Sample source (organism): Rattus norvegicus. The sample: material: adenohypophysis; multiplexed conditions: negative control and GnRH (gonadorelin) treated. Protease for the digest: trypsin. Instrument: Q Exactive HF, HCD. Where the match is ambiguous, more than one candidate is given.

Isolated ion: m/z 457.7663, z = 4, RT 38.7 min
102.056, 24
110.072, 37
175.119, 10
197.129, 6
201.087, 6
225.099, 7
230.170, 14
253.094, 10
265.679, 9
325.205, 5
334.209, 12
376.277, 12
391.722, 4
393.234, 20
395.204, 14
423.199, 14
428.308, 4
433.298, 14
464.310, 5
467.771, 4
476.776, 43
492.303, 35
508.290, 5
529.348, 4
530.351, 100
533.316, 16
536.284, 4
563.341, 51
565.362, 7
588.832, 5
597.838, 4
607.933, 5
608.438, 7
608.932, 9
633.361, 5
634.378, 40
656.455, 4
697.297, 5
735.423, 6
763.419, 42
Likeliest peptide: [TMT6plex]-YVAAELGLDHPGK[TMT6plex]
Confidence: 0.99
Next best: -
Molecular formula: C78[13C]8H136N18[15N]2O23; Calculated mass: 1827.0296 Da; Precursor error: +3.5 ppm; Share of listed intensity explained: 86%; Bonds covered: 11 of 12; Protein match: Uridine phosphorylase (Upp1, Q499V1); Position in protein: 73-85; Taxon: Rattus norvegicus; Observed mass: 1827.036 Da
Matched peaks: immonium E 102.056 | immonium H 110.072 | int. AE 201.087 | int. DH-CO 225.099 | whole tag 230.170 | int. DH 253.094 | y3²⁺ 265.679 | y4²⁺ 334.209 | y1 376.277 | y5²⁺ 391.722 | b1 393.234 | int. GLDH 423.199 | y2 433.298 | a2 464.310 | y7-H2O²⁺ 467.771 | y7²⁺ 476.776 | b2 492.303 | y3 530.351 | y8²⁺ 533.316 | b3 563.341 | y9-H2O²⁺ 588.832 | y9²⁺ 597.838 | y10²⁺ 633.361 | b4 634.378 | a5 735.423 | b5 763.419